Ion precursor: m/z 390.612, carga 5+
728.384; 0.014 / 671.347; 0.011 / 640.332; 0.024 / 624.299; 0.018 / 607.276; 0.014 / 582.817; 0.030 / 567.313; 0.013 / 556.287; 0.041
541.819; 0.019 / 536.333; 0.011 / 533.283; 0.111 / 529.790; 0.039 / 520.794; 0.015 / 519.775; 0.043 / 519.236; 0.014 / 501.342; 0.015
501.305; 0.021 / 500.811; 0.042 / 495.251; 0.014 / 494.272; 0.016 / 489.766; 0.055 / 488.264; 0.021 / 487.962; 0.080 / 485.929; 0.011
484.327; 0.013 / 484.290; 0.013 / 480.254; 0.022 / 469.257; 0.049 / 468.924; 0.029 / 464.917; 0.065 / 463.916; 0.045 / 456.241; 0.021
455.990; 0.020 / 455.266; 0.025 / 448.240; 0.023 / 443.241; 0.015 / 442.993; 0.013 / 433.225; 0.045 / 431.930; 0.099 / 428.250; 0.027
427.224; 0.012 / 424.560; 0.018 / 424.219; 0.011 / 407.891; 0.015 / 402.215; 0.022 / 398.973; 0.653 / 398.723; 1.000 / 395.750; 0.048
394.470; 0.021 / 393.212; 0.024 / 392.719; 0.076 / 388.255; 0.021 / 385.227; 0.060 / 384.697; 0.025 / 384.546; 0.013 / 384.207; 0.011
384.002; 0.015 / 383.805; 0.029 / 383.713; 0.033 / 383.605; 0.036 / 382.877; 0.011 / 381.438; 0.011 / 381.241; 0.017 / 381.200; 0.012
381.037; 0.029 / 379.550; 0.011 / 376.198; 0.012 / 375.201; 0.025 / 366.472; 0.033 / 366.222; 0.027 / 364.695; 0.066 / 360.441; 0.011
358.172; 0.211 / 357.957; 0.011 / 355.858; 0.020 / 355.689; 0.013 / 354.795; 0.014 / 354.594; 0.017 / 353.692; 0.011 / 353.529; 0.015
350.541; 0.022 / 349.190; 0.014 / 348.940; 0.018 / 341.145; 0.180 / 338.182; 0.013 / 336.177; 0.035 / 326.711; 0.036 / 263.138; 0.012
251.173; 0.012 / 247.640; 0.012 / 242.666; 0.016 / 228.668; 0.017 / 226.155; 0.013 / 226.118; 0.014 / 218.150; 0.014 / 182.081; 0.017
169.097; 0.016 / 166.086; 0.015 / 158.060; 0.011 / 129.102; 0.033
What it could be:
1. KNDAKIDVSLHPHGVRY | confident, 99%
Monoisotopic mass: 1948.0279 Da
Matched intensity: 23%
Bonds covered: 11 of 16
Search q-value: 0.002
Observed mass: 1948.024 Da
Fragment matches: y1 = 182.08; y2 = 338.18; y4 = 494.27; y4++ = 247.64; y6 = 728.38; y6++ = 364.70; y7++ = 433.23; y8++ = 489.77; y9++ = 533.28; y9+++ = 355.86; y10++ = 582.82; y11++ = 640.33; y11+++ = 427.22; y12+++ = 464.92; b3 = 358.17; b7++ = 393.21; b11+++ = 407.89; b13+++ = 485.93; b2-NH3 = 226.12; b3-NH3 = 341.15; b7-H2O++ = 384.21; b7-NH3++ = 384.70; int DAKI = 428.25

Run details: Species: Chlamydomonas reinhardtii. Sample details: run type: fraction series; strain: UTEX 90; material: whole-cell native extract; treatment: DSSO crosslinking (0.5 mM, 1 hour); extract: size exclusion chromatography fraction of native extract; fraction: SEC fraction 13. Digestion protease: chymotrypsin. Fragment spectra were generated by CID and measured on Orbitrap Fusion Lumos.